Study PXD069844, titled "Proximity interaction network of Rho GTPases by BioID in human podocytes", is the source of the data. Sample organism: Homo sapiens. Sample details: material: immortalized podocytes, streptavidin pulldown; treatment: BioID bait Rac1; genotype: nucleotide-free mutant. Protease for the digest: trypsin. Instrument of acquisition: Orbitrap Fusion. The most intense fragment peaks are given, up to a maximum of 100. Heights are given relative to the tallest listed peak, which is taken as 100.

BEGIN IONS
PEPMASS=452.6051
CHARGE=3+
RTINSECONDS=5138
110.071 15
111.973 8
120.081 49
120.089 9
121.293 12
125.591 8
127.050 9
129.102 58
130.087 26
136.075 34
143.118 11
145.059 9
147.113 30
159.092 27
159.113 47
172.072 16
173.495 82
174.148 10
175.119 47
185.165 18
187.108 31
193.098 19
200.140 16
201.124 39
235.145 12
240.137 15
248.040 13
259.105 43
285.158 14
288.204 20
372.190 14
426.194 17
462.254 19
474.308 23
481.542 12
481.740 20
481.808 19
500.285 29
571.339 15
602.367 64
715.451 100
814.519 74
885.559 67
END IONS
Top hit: VSGNLAVIQK[+58.0055]LR [leaning]
Ion assignments: y1 = 175.119, y2 = 288.204, y3 = 474.308, y4 = 602.367, y5 = 715.451, y6 = 814.519, y7 = 885.559, b2 = 187.108, a2 = 159.113, internal SGN = 259.105, internal GNL = 285.158, internal SGNL = 372.190